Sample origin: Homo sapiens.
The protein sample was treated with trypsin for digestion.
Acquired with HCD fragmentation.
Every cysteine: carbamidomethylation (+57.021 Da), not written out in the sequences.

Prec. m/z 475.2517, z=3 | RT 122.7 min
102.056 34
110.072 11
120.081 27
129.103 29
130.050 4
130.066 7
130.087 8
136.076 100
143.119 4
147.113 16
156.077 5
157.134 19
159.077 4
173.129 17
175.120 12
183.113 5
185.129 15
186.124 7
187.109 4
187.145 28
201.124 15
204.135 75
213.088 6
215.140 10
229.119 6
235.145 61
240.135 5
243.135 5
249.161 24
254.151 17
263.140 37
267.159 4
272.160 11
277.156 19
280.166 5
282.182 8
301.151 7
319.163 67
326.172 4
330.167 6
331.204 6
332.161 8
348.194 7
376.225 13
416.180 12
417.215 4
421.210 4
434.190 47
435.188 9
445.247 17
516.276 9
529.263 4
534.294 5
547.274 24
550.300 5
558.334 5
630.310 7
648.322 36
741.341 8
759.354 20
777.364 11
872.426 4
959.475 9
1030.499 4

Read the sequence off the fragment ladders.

Taking the precursor at m/z 475.2517 with its charge of 3+, we get a neutral mass of 1422.733 Da.

y ions read from the C-terminal end; the starting point is water plus a proton (19.018):
y1 147.113: +128.095 = K
y2 204.135: +57.022 = G
y3 319.163: +115.028 = tentatively D
y4 434.190: +115.027 = D
y5 547.274: +113.084 = L/I
y6 648.322: +101.048 = T
y7 777.364: +129.042 = E
Step from the final y ion to the whole peptide (MH+): 646.38 = an open gap

We read the b series from the N-terminus, starting from a proton (1.007):
b2 263.140: +262.133 = a gap consistent with V + Y
b3 376.225: +113.085 = L/I
b5 534.294: +158.069 = a gap consistent with A + S, or G + T

From b 534.294, y 777.364 and the neutral mass: 113.09 = L/I

Combined: (262.133 Da)L(158.069 Da)LETLD(115.028 Da)GK. These steps give only the mass of each gap. Each L may be isoleucine.

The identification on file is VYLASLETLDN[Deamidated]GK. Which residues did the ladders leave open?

262.133 Da is VY, whose residues add up to 262.132.
158.069 Da is AS, whose residues add up to 158.069.
115.028 Da is N[Deamidated], whose residues add up to 115.027.
Calculated mass 1422.724 Da; observed 1422.733 Da.

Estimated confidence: 0.99
Matched peaks: 147.113 [y1], 204.135 [y2], 319.163 [y3], 434.190 [y4], 547.274 [y5], 648.322 [y6], 777.364 [y7], 263.140 [b2], 376.225 [b3], 534.294 [b5], 129.103 [y1-18], 130.087 [y1-17], 186.124 [y2-18], 187.109 [y2-17], 301.151 [y3-18], 416.180 [y4-18], 529.263 [y5-18], 630.310 [y6-18], 759.354 [y7-18], 959.475 [y9-18], 235.145 [a2], 157.134 [LA-28 internal], 159.077 [AS internal], 173.129 [SL-28 internal], 183.113 [SL-18 internal], 185.129 [LA internal], 187.145 [TL-28 internal], 201.124 [SL internal], 215.140 [TL internal], 229.119 [LD internal], 243.135 [LE internal], 249.161 [YL-28 internal], 254.151 [LAS-18 internal], 272.160 [LAS internal], 277.156 [YL internal], 330.167 [SLE internal], 348.194 [YLA internal], 102.056 [Imm-E], 136.076 [Imm-Y]